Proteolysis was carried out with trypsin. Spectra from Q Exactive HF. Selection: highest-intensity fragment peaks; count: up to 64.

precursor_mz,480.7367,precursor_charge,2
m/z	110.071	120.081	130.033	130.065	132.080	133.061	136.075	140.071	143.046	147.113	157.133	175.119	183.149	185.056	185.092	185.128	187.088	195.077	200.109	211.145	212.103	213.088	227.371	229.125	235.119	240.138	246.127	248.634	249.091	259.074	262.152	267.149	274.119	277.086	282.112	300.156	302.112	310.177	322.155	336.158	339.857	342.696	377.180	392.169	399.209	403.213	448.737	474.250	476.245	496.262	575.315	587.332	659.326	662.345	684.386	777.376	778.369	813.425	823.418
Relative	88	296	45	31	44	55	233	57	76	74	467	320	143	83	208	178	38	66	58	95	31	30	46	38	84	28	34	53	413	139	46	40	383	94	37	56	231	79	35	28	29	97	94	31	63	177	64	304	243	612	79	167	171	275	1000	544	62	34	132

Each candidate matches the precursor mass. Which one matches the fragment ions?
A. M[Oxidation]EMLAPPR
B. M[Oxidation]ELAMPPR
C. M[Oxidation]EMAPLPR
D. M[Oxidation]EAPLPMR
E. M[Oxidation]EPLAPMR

Select E (M[Oxidation]EPLAPMR). Matched b and y ion counts: 5 for A, 5 for B, 5 for C, 6 for D and 8 for E.

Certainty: 99%
What each peak is: 175.119 [y1] | 213.088 [b2-CH4SO] | 249.091 [a2] | 259.074 [b2-H2O] | 277.086 [b2] | 342.696 [y6²⁺] | 403.213 [y3] | 448.737 [p-CH4SO²⁺] | 474.250 [y4] | 587.332 [y5] | 684.386 [y6] | 813.425 [y7]
Looks chimeric with: ALDSVVSDR/2 at m/z 481.25, with 185.128 [b2] | 300.156 [b3] | 377.180 [y3] | 476.245 [y4] | 575.315 [y5] | 662.345 [y6] | 777.376 [y7]